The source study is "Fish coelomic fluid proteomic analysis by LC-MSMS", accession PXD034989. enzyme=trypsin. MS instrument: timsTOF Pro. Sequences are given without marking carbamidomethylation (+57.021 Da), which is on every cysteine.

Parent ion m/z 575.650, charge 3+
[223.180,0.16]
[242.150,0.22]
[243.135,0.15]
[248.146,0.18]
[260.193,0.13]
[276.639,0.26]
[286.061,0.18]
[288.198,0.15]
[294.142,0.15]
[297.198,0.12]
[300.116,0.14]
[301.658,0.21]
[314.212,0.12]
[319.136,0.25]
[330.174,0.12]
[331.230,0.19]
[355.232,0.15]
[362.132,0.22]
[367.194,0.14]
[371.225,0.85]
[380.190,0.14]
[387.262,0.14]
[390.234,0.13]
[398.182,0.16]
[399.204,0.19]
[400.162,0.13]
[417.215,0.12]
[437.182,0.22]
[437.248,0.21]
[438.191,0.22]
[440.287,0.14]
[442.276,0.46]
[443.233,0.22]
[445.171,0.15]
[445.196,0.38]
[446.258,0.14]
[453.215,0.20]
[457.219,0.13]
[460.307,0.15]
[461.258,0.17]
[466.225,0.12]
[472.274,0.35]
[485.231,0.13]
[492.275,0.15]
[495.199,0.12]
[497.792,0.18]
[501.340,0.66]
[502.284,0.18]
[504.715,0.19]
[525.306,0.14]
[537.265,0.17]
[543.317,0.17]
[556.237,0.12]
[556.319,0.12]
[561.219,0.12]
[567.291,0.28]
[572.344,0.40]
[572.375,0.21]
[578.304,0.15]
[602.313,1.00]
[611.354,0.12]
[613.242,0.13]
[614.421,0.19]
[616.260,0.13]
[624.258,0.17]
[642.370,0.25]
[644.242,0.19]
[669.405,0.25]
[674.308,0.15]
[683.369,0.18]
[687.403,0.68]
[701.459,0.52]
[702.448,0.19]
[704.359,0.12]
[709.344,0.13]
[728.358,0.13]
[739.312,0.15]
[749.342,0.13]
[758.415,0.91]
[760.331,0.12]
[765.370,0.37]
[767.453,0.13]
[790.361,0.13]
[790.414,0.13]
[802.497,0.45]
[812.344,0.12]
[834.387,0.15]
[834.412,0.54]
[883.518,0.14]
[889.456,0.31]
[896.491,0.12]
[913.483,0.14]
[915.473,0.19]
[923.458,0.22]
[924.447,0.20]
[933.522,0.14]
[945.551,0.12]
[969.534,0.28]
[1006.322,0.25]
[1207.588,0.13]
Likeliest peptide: KGSVTEYSATSILQIK
Reliability: 90%
Modifications: none
Share of listed intensity explained: 26%
Backbone bonds with an ion: 7 of 15
Protein: Ig-like domain-containing protein (A0A8C2DK14)
Residues: 156-171
Matched peaks: {"260.193": "y2+", "301.658": "b6++", "355.232": "internal ILQ", "371.225": "y3-NH3+", "453.215": "b9-H2O++", "472.274": "y9-NH3++", "501.340": "y4+", "602.313": "b6+", "614.421": "y5+", "701.459": "y6+", "765.370": "b7+", "790.414": "y15-NH3++", "802.497": "y7+", "834.387": "b8-H2O+", "923.458": "b9+", "1207.588": "b12-NH3+"}